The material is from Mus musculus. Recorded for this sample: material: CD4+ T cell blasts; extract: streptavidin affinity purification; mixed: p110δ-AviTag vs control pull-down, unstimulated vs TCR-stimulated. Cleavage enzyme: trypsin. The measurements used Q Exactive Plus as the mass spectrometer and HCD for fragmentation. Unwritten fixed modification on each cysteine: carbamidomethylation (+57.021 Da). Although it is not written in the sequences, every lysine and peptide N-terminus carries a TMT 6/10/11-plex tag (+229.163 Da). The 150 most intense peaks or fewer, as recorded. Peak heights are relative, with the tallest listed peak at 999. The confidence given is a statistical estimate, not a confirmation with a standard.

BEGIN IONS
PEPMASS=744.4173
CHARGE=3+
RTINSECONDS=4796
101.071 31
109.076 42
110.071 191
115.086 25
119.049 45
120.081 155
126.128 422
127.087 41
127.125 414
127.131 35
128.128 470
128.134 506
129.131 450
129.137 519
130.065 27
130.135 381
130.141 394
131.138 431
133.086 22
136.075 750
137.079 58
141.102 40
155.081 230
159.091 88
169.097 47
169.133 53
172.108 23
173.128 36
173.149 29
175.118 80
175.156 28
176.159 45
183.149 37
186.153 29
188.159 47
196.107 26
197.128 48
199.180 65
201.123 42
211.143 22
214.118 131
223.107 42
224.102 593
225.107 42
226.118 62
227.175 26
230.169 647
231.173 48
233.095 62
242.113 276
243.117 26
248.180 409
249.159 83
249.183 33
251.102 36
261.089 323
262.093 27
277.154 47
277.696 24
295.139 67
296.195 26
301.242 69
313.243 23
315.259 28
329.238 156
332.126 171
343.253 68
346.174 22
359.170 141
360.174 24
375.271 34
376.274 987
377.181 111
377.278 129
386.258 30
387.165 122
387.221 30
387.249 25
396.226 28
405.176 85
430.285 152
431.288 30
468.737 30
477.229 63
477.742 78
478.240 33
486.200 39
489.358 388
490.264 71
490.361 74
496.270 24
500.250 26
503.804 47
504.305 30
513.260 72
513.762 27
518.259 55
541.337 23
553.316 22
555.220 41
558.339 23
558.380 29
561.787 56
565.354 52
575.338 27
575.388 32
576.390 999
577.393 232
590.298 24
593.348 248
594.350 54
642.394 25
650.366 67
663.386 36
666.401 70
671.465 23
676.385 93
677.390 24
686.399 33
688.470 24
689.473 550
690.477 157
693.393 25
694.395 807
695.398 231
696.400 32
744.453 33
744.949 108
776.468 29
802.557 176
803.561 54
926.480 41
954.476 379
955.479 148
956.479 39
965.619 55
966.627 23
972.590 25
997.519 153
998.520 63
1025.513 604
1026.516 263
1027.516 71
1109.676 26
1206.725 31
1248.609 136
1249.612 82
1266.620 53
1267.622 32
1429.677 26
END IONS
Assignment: VTYTPM[Dioxidation]APGSYLISIK, highly likely, 90%
Mods: dioxidation on M6
Molecular formula: C97[13C]8H169N19[15N]2O29S
Calculated monoisotopic mass: 2230.2325 Da
Precursor error: -1.1 ppm
Species: Mus musculus
Neutral mass: 2230.230 Da
Assignments: 126.128 reporter ion | 127.087 int(PG-CO) | 127.125 reporter ion | 127.131 reporter ion | 128.128 reporter ion | 128.134 reporter ion | 129.131 reporter ion | 129.137 reporter ion | 130.135 reporter ion | 130.141 reporter ion | 131.138 reporter ion | 136.075 immonium Y | 137.079 immonium Y isotope | 141.102 int(AP-CO) | 155.081 int(PG) | 169.097 int(AP) | 173.128 int(IS-CO) | 199.180 int(LI-CO) | 201.123 int(IS) | 223.107 int(SY-CO) | 224.102 int(PGS-H2O) | 225.107 int(PGS-H2O) isotope | 226.118 int(APG) | 227.175 int(LI) | 230.169 whole tag | 231.173 whole tag isotope | 233.095 int(PM[Dioxidation]-CO) | 242.113 int(PGS) | 243.117 int(PGS) isotope | 249.159 int(YL-CO) | 251.102 int(SY) | 261.089 int(PM[Dioxidation]) | 262.093 int(PM[Dioxidation]) isotope | 277.154 int(YL) | 301.242 a1 | 329.238 b1 | 332.126 int(PM[Dioxidation]A) | 376.274 y1 | 377.278 y1 isotope | 405.176 int(PGSY) | 430.285 b2 | 431.288 b2 isotope | 486.200 int(PM[Dioxidation]APG) | 489.358 y2 | 490.361 y2 isotope | 518.259 int(PGSYL) | 558.380 y3-H2O | 565.354 a3 | 575.338 b3-H2O | 576.390 y3 | 577.393 y3 isotope | 593.348 b3 | 594.350 b3 isotope | 666.401 a4 | 671.465 y4-H2O | 676.385 b4-H2O | 677.390 b4-H2O isotope | 689.473 y4 | 690.477 y4 isotope | 694.395 b4 | 695.398 b4 isotope | 696.400 b4 2nd isotope | 802.557 y5 | 803.561 y5 isotope | 926.480 a6 | 954.476 b6 | 955.479 b6 isotope | 956.479 b6 2nd isotope | 965.619 y6 | 966.627 y6 isotope | 997.519 a7 | 998.520 a7 isotope | 1025.513 b7 | 1026.516 b7 isotope | 1027.516 b7 2nd isotope | 1109.676 y8 | 1206.725 y9 | 1248.609 b10-H2O | 1249.612 b10-H2O isotope | 1266.620 b10 | 1267.622 b10 isotope | 1429.677 b11